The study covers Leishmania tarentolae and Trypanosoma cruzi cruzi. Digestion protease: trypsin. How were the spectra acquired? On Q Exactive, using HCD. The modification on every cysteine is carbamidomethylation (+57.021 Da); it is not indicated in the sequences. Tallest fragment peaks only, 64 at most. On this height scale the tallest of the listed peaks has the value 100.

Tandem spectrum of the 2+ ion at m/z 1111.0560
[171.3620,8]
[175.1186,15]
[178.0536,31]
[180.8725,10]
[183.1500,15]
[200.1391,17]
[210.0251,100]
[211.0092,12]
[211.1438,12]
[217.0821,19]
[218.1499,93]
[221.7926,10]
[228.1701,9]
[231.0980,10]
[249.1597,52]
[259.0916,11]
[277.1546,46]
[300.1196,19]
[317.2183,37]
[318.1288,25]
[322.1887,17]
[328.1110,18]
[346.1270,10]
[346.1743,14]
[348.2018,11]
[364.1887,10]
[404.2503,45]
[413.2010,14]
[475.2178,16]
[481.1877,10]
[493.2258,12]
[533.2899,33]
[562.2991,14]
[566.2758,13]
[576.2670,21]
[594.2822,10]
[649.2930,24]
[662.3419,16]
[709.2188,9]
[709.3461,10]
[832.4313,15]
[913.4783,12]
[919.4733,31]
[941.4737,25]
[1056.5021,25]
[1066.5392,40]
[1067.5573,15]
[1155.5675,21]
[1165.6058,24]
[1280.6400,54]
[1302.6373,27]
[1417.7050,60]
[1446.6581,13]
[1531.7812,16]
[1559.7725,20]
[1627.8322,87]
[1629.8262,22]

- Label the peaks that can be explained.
  y2 218.1499, y15 1627.8322, y13 1417.7050, y12 1280.6400, a2 249.1597, b2 277.1546, y4 404.2503, y10 1066.5392, y3 317.2183, y5 533.2899, y9 919.4733, b11 1302.6373, b9 1056.5021, internal-SET 318.1288, b8 941.4737, y11 1165.6058, b10 1155.5675, b5-H2O 576.2670, b14 1559.7725, internal-SET-H2O 300.1196, internal-SE 217.0821, internal-EES-H2O 328.1110, y2-H2O 200.1391, a14 1531.7812, y6 662.3419, b4-H2O 475.2178, internal-PL-CO 183.1500, y8 832.4313, internal-PLHDV 562.2991, b3-H2O 346.1743, a8 913.4783, b4 493.2258, internal-PL 211.1438, internal-PLH 348.2018, internal-EE 259.0916, b5 594.2822, internal-ET 231.0980, y13^2 709.3461, internal-EES 346.1270, b3 364.1887

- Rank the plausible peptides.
  LYSETPLHDVFSGLEESVAK (0.99)

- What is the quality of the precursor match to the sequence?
  Error +1.1 ppm vs. calculated m/z 1111.0548.

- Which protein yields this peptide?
  Uncharacterized protein (LtaPh_2209500, A0A640KGX4, Leishmania tarentolae), residues 441 to 460.